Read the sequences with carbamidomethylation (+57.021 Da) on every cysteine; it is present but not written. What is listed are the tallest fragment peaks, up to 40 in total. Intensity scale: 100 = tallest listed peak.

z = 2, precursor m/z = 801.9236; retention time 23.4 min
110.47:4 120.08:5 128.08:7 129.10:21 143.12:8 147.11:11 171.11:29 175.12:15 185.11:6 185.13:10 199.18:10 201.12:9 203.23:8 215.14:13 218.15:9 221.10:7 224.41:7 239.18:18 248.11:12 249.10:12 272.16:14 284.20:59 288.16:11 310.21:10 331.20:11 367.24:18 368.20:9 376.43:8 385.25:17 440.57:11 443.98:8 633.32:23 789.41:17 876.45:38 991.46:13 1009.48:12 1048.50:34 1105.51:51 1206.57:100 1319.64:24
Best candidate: VAIITGGN[Deamidated]SGVGEQTAK
Confidence in the match: 99%
Other candidates: n/a
Formula: C67H115N19O26 | Calculated mass: 1601.8261 Da | Mass error: +4.1 ppm | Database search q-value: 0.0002
Marked peaks: [(129.10, "y1-H2O"), (143.12, "a2"), (147.11, "y1"), (171.11, "b2"), (185.13, "internal AI"), (201.12, "y2-NH3"), (215.14, "internal IT"), (218.15, "y2"), (272.16, "internal ITG"), (284.20, "b3"), (385.25, "internal IITG"), (633.32, "y6"), (789.41, "y8"), (876.45, "y9"), (991.46, "y10"), (1048.50, "y11"), (1105.51, "y12"), (1206.57, "y13"), (1319.64, "y14")]

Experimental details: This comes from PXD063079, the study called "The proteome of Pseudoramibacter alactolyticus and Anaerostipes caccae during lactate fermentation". Species listed for the study: Anaerostipes caccae and Pseudoramibacter alactolyticus. Recorded for this sample: material: cells; time: mid-exponential phase. Enzyme: trypsin. Run on Q Exactive, fragmented with HCD.